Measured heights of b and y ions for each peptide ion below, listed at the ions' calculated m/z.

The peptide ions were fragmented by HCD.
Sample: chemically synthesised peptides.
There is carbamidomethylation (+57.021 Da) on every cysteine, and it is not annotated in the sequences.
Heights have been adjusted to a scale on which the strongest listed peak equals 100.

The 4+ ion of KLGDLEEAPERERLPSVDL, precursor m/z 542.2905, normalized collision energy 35
132.102,97%(y_1)  242.186,14%(b_2)  247.129,47%(y_2)  299.208,5%(b_3)  414.235,52%(b_4)  527.319,57%(b_5)  530.282,4%(y_5)  542.809,19%(y_9^2+)  607.330,2%(y_10^2+)  607.655,35%(b_16^3+)
640.678,16%(b_17^3+)  643.366,2%(y_6)  655.857,100%(y_11^2+)  656.361,87%(b_6)  679.020,96%(b_18^3+)  680.020,11%(y_18^3+)  691.375,59%(y_12^2+)  755.897,97%(y_13^2+)  762.394,3%(b_13^2+)  785.404,25%(b_7)
820.418,15%(y_14^2+)

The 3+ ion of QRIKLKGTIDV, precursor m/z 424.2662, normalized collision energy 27
118.086,30%(y_1)  233.113,22%(y_2)  285.167,3%(b_2)  320.219,1%(b_5^2+)  384.266,6%(b_6^2+)  398.251,2%(b_3)  412.777,3%(b_7^2+)  463.301,13%(b_8^2+)  519.843,46%(b_9^2+)  526.346,5%(b_4)
577.356,100%(b_10^2+)  632.361,1%(y_6)  639.430,5%(b_5)  745.445,1%(y_7)  767.525,6%(b_6)  824.547,1%(b_7)  925.594,1%(b_8)

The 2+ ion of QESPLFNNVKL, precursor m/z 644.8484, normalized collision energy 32
132.102,12%(y_1)  258.108,53%(b_2)  260.197,83%(y_2)  345.140,31%(b_3)  359.265,10%(y_3)  472.782,52%(y_8^2+)  516.298,10%(y_9^2+)  555.277,3%(b_5)  579.301,10%(b_10^2+)  587.351,43%(y_5)
734.420,82%(y_6)  816.389,3%(b_7)  847.504,29%(y_7)  930.432,3%(b_8)  944.556,100%(y_8)  1031.588,71%(y_9)  1160.631,9%(y_10)